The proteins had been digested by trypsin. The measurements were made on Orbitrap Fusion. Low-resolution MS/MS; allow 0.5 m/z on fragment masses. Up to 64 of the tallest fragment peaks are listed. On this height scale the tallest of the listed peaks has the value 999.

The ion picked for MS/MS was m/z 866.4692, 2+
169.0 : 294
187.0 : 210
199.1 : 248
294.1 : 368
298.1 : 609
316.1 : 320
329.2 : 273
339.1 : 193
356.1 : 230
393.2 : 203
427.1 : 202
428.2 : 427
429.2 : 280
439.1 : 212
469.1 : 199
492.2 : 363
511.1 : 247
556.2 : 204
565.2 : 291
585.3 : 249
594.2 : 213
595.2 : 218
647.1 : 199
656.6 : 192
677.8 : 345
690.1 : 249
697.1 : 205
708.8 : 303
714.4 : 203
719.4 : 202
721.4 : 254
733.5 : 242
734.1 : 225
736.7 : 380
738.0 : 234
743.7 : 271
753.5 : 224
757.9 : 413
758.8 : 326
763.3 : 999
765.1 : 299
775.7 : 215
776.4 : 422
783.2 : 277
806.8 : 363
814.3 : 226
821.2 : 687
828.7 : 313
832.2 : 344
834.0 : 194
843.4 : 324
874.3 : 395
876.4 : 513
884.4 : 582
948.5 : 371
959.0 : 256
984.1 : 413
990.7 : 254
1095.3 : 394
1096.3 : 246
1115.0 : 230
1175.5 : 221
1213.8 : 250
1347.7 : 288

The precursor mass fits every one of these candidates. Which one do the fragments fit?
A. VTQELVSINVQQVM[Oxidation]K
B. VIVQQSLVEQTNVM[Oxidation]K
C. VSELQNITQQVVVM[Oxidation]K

Best fit: C

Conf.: 0.99
Peak labels: y2 +M[Oxidation]K = 294.1 | y3 +V = 393.2 | y4 +V = 492.2 | y6 +QV = 719.4 | y8 +TQ = 948.5 | y10 +NI = 1175.5 | y12++ +LQ = 708.8 | b2 +VS = 187.0 | b3 +E = 316.1 | b2-H2O = 169.0 | b3-H2O = 298.1